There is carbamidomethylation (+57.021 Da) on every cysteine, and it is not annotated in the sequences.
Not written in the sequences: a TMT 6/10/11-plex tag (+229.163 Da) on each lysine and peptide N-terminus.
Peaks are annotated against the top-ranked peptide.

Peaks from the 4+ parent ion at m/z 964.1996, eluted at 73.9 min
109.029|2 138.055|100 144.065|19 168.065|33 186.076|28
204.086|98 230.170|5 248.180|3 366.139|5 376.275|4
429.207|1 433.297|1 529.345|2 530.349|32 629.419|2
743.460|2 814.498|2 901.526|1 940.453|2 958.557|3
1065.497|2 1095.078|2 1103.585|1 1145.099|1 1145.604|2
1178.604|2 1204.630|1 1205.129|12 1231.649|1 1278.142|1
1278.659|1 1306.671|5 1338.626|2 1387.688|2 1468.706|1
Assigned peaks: 376.275 y1 +K; 433.297 y2 +G; 530.349 y3 +P; 629.419 y4 +V; 743.460 y5 +N; 814.498 y6 +A; 901.526 y7 +S; 958.557 y8 +G; 138.055 oxonium HexNAc fragment; 144.065 oxonium HexNAc fragment; 168.065 oxonium HexNAc-2H2O; 186.076 oxonium HexNAc-H2O; 204.086 oxonium HexNAc; 366.139 oxonium HexHexNAc; 1103.585 Y0++; 1205.129 Y1++; 1306.671 Y2++; 1387.688 Y3++; 230.170 tag ion
Best hit: N[Glycan:HexNAc5Hex3Fuc1]SSLCALCIGSANVPGK - 0.90
Molecular formula: C151[13C]8H267N29[15N]2O73S2
Error: -2.4 ppm
Explained intensity: 93%
Bonds covered: 8 of 16
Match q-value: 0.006
Order not shown by the fragments: N1-I9

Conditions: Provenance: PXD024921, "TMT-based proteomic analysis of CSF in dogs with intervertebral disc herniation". This one is from Canis lupus familiaris. Sample details: material: cerebrospinal fluid; multiplexed groups: intervertebral disc herniation and healthy control, with pooled internal standard. Digestion of the proteins employed trypsin. Data acquired on Q Exactive Plus.